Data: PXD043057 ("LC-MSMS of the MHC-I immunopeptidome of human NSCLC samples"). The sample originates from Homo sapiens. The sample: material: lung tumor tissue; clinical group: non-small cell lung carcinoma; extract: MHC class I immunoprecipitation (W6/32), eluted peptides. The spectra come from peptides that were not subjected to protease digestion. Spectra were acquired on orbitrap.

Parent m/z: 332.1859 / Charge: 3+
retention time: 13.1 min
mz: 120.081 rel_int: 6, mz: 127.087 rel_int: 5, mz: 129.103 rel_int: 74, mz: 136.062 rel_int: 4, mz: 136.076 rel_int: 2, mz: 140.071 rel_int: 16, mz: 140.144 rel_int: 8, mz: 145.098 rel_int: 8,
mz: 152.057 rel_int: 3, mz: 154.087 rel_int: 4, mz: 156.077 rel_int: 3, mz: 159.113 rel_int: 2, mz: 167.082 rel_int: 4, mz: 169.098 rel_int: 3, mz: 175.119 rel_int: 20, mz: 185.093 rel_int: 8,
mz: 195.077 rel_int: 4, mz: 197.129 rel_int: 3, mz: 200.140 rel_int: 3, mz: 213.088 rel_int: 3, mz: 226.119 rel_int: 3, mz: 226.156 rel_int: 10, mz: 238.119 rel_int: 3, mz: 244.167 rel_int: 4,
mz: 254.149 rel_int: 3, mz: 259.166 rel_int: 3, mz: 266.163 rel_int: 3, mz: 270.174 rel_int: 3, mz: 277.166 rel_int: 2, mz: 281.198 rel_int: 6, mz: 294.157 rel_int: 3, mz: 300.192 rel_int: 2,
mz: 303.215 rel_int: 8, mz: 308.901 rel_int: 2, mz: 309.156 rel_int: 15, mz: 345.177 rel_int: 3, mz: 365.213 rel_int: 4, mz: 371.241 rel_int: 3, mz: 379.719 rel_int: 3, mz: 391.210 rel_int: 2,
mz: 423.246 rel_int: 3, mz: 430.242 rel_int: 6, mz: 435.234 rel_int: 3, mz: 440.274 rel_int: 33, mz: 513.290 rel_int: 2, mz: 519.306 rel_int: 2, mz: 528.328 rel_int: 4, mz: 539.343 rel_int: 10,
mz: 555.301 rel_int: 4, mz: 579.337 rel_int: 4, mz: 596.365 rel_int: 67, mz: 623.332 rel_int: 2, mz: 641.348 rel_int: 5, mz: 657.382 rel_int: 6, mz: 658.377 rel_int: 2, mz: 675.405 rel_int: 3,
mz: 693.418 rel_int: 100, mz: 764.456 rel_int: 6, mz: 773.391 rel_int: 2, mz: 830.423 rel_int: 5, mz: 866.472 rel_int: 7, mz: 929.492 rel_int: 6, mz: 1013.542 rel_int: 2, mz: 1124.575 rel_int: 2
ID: ETAPGVHKR
Probability correct: 99%
Modifications: none; Error: +0.3 ppm; Cleavages seen: 7 of 8; Source protein: SH2 domain-containing protein 1A (SH2D1A, O60880); Position in protein: 67-75; Organism: Homo sapiens
Identified fragments: 175.119 [y1]; 303.215 [y2]; 440.274 [y3]; 539.343 [y4]; 270.174 [y4(2+)]; 596.365 [y5]; 693.418 [y6]; 764.456 [y7]; 423.246 [y3-NH3]; 579.337 [y5-NH3]; 213.088 [b2-H2O]; 169.098 [int(AP)]; 226.119 [int(APG)]; 254.149 [int(PGV)]; 266.163 [int(HK)]; 294.157 [int(GVH)]; 391.210 [int(PGVH)]; 519.306 [int(PGVHK)]